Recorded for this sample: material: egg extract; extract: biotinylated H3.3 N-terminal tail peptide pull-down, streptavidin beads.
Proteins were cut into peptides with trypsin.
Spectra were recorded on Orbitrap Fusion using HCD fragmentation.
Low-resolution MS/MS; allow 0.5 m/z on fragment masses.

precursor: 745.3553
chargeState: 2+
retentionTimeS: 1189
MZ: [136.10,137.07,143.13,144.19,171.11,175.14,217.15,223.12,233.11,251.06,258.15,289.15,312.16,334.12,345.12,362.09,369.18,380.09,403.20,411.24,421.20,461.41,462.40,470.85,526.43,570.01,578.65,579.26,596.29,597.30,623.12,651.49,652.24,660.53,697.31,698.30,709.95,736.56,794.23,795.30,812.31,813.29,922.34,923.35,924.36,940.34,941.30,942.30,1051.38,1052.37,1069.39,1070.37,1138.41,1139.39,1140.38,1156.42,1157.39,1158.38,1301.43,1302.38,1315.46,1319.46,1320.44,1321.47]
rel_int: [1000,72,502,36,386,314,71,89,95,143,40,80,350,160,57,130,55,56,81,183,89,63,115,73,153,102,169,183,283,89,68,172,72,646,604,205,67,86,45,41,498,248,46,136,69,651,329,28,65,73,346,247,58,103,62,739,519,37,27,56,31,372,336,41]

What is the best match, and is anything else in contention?
AVYSEQDTGQVHR [99%]

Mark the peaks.
imm. Y at 136.10 | a2+ at 143.13 | b2+ at 171.11 | y1+ at 175.14 | y2+ at 312.16 | b3+ at 334.12 | b4-H2O+ at 403.20 | y3+ at 411.24 | b4+ at 421.20 | y8++ at 470.85 | y9-H2O++ at 526.43 | y10++ at 578.65 | y5-NH3+ at 579.26 | y5+ at 596.29 | y5+ isotope at 597.30 | y11-H2O++ at 651.49 | y11++ at 660.53 | y6+ at 697.31 | y6+ isotope at 698.30 | y12++ at 709.95 | parent-H2O++ at 736.56 | y7-H2O+ at 794.23 | y7+ at 812.31 | y7+ isotope at 813.29 | y8-H2O+ at 922.34 | y8-NH3+ or a9+ at 923.35 | y8+ at 940.34 | y8+ isotope at 941.30 | y9-NH3+ at 1052.37 | y9+ at 1069.39 | y9+ isotope at 1070.37 | y10-H2O+ at 1138.41 | y10-NH3+ at 1139.39 | y10-NH3+ isotope at 1140.38 | y10+ at 1156.42 | y10+ isotope at 1157.39 | b12+ at 1315.46 | y11+ at 1319.46 | y11+ isotope at 1320.44